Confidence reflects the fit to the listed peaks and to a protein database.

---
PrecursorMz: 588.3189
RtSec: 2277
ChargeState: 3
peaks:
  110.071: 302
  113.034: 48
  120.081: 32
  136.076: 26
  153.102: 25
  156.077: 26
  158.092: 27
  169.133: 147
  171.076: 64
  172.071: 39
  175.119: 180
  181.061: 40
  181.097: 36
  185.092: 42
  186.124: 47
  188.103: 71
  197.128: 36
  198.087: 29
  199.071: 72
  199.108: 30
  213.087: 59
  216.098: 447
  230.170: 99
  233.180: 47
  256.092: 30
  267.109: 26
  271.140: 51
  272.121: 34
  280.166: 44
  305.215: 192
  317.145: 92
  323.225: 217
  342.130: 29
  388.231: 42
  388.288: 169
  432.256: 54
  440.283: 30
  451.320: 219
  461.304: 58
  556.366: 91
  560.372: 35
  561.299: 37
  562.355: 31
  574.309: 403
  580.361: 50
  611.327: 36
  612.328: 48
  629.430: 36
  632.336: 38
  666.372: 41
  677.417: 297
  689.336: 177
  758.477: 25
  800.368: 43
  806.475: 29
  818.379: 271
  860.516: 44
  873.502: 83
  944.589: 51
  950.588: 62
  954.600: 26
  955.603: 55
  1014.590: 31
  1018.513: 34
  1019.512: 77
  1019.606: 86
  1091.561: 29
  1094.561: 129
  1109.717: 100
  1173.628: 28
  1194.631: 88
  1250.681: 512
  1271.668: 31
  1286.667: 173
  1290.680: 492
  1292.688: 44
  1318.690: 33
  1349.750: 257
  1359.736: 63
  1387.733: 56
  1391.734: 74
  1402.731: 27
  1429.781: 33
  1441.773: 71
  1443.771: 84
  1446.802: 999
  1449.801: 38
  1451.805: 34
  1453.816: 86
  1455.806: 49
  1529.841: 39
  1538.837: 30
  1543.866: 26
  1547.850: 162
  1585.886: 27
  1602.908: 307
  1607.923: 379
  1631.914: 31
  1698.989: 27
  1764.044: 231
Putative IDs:
- TNTPVK(tmtpro)EDWNVR [99%]
Calculated monoisotopic mass: 1761.9334 Da
Precursor error: +0.8 ppm
Explained intensity: 41%
Backbone bonds with an ion: 9 of 11
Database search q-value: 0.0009
Fragment assignments: 158.09 (y1-NH3), 175.12 (y1), 188.10 (a2), 198.09 (b2-H2O), 199.07 (b2-NH3), 216.10 (b2), 305.22 (cleaved tag), 317.15 (b3), 388.23 (y3), 574.31 (y4), 629.43 (PVK(tmtpro) internal), 666.37 (y8-H2O²⁺), 689.34 (y5), 758.48 (PVK(tmtpro)E internal), 800.37 (y6-H2O), 818.38 (y6), 873.50 (PVK(tmtpro)ED internal), 1250.68 (y7), 1349.75 (y8), 1429.78 (y9-NH3), 1446.80 (y9), 1529.84 (y10-H2O), 1547.85 (y10)

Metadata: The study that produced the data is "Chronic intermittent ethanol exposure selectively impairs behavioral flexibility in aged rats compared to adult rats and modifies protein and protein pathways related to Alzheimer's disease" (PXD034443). Material from Rattus norvegicus was analysed. Experimental condition: material: hippocampus; time: young adult (8 weeks old at start); tmt mix: ethanol gavage and water gavage rats; fraction: 16. Enzyme used for proteolysis: trypsin. Acquisition instrument: Q Exactive HF.